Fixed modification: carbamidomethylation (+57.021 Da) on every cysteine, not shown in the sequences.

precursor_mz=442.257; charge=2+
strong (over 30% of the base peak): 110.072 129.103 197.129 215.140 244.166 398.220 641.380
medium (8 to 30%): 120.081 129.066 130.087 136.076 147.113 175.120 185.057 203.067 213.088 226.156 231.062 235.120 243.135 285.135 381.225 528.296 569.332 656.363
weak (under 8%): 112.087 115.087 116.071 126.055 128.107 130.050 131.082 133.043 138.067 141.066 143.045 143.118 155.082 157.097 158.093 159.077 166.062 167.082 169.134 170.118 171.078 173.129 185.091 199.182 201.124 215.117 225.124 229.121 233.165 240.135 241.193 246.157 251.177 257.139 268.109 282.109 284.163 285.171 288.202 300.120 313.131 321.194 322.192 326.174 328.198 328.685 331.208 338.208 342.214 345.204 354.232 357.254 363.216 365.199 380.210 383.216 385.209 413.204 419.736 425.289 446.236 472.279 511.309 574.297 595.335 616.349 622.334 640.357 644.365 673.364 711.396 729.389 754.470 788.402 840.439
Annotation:
147.113,y1 +K
244.166,y2 +P
381.225,y3 +H
528.296,y4 +F
641.380,y5 +L
321.194,y5^2
754.470,y6 +I
243.135,b2 +EI
129.103,y1-H2O
130.087,y1-NH3
226.156,y2-H2O
363.216,y3-H2O
225.124,b2-H2O
338.208,b3-H2O
622.334,b5-H2O
215.140,a2
398.220,internal-LFH
110.072,H immonium
120.081,F immonium
Peptide: EILFHPK
Chance of being right: 45%
Alternative assignments: EILHFPK - 15%; ELLHFPK - 15%
Precursor neutral mass: 882.499 Da

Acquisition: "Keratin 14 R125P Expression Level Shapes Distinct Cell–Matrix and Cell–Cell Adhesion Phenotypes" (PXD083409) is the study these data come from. The sample was sourced from Homo sapiens. Sample conditions: material: integrin adhesion complexes from keratinocytes; time: 72 h culture; extract: DTBP-crosslinked integrin adhesion complex isolation, in-gel trypsin digestion. Protease: trypsin. Instrument for these spectra: Q Exactive HF.